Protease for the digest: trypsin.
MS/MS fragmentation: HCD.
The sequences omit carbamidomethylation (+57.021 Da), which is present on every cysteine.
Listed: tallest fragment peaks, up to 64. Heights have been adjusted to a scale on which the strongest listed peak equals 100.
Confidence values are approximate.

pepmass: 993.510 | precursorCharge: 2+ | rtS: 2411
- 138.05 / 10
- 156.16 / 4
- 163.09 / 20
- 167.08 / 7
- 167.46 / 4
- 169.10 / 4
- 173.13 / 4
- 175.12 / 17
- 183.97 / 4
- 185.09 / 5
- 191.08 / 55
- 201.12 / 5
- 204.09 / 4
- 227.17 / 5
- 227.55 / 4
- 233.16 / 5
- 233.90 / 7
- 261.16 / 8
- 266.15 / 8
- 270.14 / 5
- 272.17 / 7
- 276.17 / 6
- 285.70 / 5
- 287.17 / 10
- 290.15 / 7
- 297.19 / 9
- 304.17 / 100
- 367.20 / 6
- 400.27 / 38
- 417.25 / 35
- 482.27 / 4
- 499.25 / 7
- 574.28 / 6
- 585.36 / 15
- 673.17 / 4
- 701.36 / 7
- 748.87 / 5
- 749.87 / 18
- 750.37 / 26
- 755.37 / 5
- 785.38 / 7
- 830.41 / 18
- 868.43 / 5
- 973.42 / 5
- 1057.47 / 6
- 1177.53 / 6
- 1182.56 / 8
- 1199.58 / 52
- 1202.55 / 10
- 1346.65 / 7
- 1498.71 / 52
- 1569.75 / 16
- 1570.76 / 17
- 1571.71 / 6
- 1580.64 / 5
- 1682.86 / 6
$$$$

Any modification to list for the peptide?
Yes, this peptide has carbamylation on the N-terminus.

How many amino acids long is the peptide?
Peptide length = 16 residues.

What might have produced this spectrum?
- [+43.0058]-FILAPAKQEDEWDKPR 0.99

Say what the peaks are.
* 163.09 = a1
* 169.10 = int AP
* 175.12 = y1
* 191.08 = b1
* 227.17 = int IL
* 272.17 = y2
* 276.17 = a2
* 297.19 = int PAK
* 304.17 = b2
* 400.27 = y3
* 417.25 = b3
* 749.87 = y12^2
* 750.37 = y12^2 M+1
* 785.38 = y13^2
* 830.41 = y6
* 1057.47 = y8-NH3
* 1202.55 = y9
* 1498.71 = y12
* 1569.75 = y13
* 1570.76 = y13 M+1
* 1682.86 = y14